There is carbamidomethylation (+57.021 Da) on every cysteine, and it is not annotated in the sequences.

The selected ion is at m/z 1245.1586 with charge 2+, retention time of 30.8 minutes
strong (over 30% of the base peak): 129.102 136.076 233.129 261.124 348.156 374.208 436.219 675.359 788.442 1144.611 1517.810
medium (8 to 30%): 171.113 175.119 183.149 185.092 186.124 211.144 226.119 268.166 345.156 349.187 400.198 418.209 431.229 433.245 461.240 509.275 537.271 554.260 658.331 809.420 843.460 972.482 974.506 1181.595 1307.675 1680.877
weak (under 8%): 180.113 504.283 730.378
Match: YGKSPYLYPLYGLGELPQGFAR (confidence 90%)
Modified residues: none; Chemical formula: C120H173N27O31; Order not fixed by the main ion series: Y1-K3, P5-L7, P9-L10, G12-L13, G14-E15, P17-A21
Fragment ions:
1517.81: y14
261.12: internal PY
374.21: internal PYL
1144.61: y11
136.08: imm(Y)
436.22: b4
675.36: y6
348.16: internal SPY
233.13: internal PY-CO
788.44: y7
186.12: internal GK
1680.88: y15
974.51: y9
349.19: b3
175.12: y1
461.24: internal SPYL
537.27: internal PYLY
1307.68: y12
658.33: y6-NH3
431.23: internal PLYG
809.42: b7
972.48: b8
183.15: internal PL-CO
211.14: internal PL
226.12: internal PQ
185.09: internal SP
171.11: internal GL
418.21: b4-H2O

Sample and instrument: Species sampled: Homo sapiens. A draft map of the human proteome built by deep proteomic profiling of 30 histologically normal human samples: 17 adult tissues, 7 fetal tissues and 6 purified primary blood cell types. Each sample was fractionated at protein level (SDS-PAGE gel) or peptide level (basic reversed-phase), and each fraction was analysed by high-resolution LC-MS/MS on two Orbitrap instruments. The sample: clinical group: histologically normal; time: fetal; material: ovary; extract: basic reversed-phase peptide fractionation; method: basic reversed-phase fractionation, LTQ Orbitrap Velos; fraction: 02. Proteins were proteolysed with trypsin. Fragmentation mode: HCD.